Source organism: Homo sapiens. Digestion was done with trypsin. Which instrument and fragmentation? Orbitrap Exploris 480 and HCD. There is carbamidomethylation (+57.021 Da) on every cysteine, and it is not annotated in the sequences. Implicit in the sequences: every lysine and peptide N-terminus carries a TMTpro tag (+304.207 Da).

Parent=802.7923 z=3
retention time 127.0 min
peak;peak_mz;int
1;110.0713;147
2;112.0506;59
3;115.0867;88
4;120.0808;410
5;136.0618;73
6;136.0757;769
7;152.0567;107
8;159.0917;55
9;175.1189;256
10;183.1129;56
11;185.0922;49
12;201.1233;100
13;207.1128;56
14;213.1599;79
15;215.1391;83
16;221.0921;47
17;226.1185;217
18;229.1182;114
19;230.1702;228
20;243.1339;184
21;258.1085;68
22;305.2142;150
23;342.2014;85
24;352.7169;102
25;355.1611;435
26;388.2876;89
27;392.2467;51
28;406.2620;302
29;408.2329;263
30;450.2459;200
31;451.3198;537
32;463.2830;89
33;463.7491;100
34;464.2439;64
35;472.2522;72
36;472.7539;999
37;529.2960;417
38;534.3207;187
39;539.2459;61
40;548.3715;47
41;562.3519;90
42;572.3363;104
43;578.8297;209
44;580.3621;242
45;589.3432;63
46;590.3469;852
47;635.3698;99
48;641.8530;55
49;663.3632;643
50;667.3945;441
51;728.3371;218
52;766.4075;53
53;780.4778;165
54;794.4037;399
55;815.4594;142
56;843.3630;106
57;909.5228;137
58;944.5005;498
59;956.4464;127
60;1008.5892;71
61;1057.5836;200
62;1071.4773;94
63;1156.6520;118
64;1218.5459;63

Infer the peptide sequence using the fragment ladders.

Precursor m/z = 802.7923, charge = 3+, neutral mass = 2405.355 Da.

y ladder (C-terminus first), start = water + proton (19.018):
y1 451.3198: +432.3020 = K(+304.21)
y2 580.3621: +129.0423 = E
y3 667.3945: +87.0324 = S
y4 780.4778: +113.0833 = L/I
y5 909.5228: +129.0450 = E
y6 1008.5892: +99.0664 = V
Spacing between the final y ion and MH+: 1397.77 = an unresolved gap

b series from the N-terminal end, starting value H+ (1.007):
b1 406.2620: +405.2547 = T with the terminal +304.21
b3 590.3469: +184.0849 = a gap, perhaps P + S
b5 815.4594: +225.1125 = a gap, perhaps P + Q
b6 944.5005: +129.0411 = E
b7 1057.5836: +113.0831 = L/I
b8 1156.6520: +99.0684 = V

Given the precursor mass, the b ion at 1156.6520 and the y ion at 1008.5892 break bonds that are 242.13 apart: a gap, perhaps E + L/I

What the steps support is T<184.0849><225.1125>ELV<242.13>VELSEK; they leave the rest open. Any L could be I.

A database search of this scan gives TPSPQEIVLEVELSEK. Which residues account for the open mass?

184.0849 Da is PS, whose residues add up to 184.085.
225.1125 Da is PQ, whose residues add up to 225.111.
242.13 Da is LE, whose residues add up to 242.127.
Whole peptide: calculated 2405.355 Da, measured 2405.355.

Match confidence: confident, 99%
Assignments:
451.32 y1
580.36 y2
667.39 y3
780.48 y4
909.52 y5
1008.59 y6
406.26 b1
590.35 b3
815.46 b5
944.50 b6
1057.58 b7
1156.65 b8
572.34 b3-H2O
562.35 a3
342.20 int EIV
355.16 int PQE
539.25 int PSPQE
305.21 tag ion
Probable co-eluting peptide: SAAEMYGSSFDLDYDFQR (3+, m/z 802.70): y1 175.12, y3 450.25, b2 463.28, b3 534.32, b4 663.36, y5 728.34, b5 794.40, y6 843.36, y7 956.45, y8 1071.48, y9 1218.55